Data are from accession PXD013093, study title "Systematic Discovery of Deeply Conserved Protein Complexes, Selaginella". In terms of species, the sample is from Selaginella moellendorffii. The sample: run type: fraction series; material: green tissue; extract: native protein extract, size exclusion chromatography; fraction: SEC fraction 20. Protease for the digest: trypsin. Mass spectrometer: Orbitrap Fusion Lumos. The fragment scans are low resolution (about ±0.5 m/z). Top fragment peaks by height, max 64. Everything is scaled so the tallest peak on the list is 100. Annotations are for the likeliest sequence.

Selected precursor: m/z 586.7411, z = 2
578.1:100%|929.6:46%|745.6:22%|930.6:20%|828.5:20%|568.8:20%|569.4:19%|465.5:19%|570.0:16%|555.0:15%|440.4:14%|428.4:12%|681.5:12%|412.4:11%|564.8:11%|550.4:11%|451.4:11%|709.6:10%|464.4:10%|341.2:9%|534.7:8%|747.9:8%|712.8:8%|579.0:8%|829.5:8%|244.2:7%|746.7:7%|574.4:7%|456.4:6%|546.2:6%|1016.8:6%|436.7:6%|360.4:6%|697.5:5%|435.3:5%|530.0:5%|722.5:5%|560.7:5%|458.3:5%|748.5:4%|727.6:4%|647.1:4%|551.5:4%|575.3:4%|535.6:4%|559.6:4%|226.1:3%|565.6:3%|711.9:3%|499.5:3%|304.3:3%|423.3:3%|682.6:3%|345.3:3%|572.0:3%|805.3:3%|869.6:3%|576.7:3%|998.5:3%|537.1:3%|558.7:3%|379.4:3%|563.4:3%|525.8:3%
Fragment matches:
578.1 parent-H2O^2
929.6 y7
930.6 y7+i
828.5 y6
465.5 y7^2
681.5 y5
550.4 y4
451.4 y3
829.5 y6+i
244.2 b2
722.5 b6
551.5 y4+i
226.1 b2-H2O
304.3 y2
682.6 y5+i
345.3 b3
869.6 b7
998.5 b8
Sequence: NETM[Oxidation]MVM[Oxidation]ER - 0.50; or NETMM[Oxidation]VM[Oxidation]ER - 0.35; or NETM[Oxidation]M[Oxidation]VMER - 0.10